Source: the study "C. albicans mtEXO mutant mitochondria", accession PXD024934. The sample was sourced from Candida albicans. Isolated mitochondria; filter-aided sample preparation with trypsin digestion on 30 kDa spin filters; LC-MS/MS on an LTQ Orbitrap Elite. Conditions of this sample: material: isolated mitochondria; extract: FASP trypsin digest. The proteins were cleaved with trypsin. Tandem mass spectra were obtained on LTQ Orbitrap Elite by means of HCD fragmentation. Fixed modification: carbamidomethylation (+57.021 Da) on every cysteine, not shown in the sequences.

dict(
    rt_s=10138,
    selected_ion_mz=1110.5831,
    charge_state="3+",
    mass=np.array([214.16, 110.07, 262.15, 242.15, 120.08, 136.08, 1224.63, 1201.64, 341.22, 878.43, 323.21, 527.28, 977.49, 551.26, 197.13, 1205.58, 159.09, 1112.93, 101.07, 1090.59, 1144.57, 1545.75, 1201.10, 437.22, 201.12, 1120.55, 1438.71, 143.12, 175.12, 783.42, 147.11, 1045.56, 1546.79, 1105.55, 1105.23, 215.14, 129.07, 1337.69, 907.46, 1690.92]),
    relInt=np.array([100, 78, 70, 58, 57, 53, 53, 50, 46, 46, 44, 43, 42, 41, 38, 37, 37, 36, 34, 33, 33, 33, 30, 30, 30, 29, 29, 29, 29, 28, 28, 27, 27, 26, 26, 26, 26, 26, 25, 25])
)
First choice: QIVLFDTLIEHNSTEETVAVLAHEIGHWK
Est. probability: 0.90
Also possible: n/a
Mods: none; Precursor error: +5.5 ppm; Explained intensity: 46%; Cleavages seen: 7 of 28; Observed mass: 3328.727 Da
Annotation: 214.16: a2, 110.07: Imm-H, 242.15: b2, 120.08: Imm-F, 341.22: b3, 323.21: b3-H2O, 527.28: y4, 977.49: y8, 197.13: int. TL-H2O, 159.09: Imm-W, 101.07: a1, 1090.59: y9, 201.12: int. TV, 1438.71: y25^2, 147.11: y1, 215.14: int. TL